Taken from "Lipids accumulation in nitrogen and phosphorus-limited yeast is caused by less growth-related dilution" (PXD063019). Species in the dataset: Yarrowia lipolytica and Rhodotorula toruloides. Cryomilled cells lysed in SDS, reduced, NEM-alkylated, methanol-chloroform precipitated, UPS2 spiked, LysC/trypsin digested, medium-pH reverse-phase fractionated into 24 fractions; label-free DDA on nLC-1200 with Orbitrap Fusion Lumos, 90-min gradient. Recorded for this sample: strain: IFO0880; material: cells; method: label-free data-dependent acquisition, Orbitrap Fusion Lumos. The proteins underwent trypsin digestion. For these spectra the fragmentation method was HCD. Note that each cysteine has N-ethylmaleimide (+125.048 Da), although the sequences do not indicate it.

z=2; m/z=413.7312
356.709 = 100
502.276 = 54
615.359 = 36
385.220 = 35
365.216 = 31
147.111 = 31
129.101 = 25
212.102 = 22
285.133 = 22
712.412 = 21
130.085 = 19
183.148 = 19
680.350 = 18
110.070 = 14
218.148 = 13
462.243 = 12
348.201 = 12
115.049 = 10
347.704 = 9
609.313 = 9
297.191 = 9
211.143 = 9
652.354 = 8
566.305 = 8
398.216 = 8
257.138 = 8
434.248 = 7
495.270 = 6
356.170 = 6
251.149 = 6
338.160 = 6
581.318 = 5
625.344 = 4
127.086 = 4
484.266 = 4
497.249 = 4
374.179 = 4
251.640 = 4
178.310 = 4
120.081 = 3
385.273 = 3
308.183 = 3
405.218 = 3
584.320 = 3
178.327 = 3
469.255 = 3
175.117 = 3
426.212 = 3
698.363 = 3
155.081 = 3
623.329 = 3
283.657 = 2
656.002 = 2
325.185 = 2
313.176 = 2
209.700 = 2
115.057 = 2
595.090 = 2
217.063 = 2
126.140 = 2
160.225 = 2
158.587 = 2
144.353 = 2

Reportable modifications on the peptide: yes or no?
No, there is none to report.

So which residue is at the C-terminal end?
Lysine, written K.

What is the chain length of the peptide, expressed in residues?
8 residues in total.

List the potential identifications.
#1 GGPLHFAK | 99%

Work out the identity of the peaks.
- 147.111: y1
- 218.148: y2
- 365.216: y3
- 502.276: y4
- 251.640: y4++
- 615.359: y5
- 308.183: y5++
- 712.412: y6
- 356.709: y6++
- 385.220: y7++
- 115.049: b2
- 212.102: b3
- 325.185: b4
- 462.243: b5
- 609.313: b6
- 680.350: b7
- 129.101: y1-H2O
- 130.085: y1-NH3
- 484.266: y4-H2O
- 348.201: y6-NH3++
- 297.191: a4
- 434.248: a5
- 581.318: a6
- 652.354: a7
- 405.218: parent-NH3++
- 127.086: internal-GP-CO
- 155.081: internal-GP
- 183.148: internal-PL-CO
- 211.143: internal-PL
- 251.149: internal-LH
- 257.138: internal-HF-CO
- 285.133: internal-HF
- 356.170: internal-HFA
- 398.216: internal-LHF
- 469.255: internal-LHFA
- 495.270: internal-PLHF
- 566.305: internal-PLHFA
- 110.070: H immonium
- 120.081: F immonium

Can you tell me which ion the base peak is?
You are looking at y6++ at m/z 356.709, which corresponds to the last 6 residues (PLHFAK), charge 2+.

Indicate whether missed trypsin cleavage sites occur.
The peptide contains none.